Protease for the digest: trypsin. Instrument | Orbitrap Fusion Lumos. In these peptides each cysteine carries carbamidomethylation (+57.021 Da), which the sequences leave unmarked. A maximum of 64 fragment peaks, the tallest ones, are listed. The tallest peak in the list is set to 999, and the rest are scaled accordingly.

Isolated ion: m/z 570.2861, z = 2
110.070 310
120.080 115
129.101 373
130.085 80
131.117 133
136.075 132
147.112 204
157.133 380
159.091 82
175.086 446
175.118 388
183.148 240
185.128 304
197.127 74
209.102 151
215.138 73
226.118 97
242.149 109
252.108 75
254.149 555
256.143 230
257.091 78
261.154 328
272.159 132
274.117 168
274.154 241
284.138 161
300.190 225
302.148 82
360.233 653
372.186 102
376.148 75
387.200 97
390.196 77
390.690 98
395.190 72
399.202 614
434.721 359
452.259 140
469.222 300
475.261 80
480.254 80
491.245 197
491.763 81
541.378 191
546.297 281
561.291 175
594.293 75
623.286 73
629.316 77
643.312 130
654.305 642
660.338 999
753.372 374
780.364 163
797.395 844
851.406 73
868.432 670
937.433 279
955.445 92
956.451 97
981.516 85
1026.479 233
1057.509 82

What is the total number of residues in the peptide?
Residues: 9.

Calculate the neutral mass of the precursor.
The neutral mass is 1138.558 Da, from (m/z − 1.00728) × 2.

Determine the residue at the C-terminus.
K = lysine.

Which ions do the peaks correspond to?
y1+ +K (147.112); y2+ +N (261.154); y3+ +E (390.196); y4+ +T (491.245); y5+ +Y (654.305); y6+ +V (753.372); y7+ +W(ox) (955.445); y8+ +A (1026.479); b2+ +IA (185.128); b3+ +W(ox) (387.200); y1-H2O+ (129.101); y1-NH3+ (130.085); y3-H2O+ (372.186); y7-H2O+ (937.433); y7-H2O++ (469.222); a2+ (157.133); Y immonium (136.075); W immonium (159.091); y7+ isotope (956.451)

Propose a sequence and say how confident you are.
1. IAW(ox)VYTENK	0.90

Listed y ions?
y1, y2, y3, y4, y5, y6, y7 and y8.

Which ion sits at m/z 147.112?
The peak at m/z 147.112 belongs to y1+, i.e. the last residue (K), charge 1+.

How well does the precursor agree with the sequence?
Expected m/z 570.2902; deviation -7.2 ppm.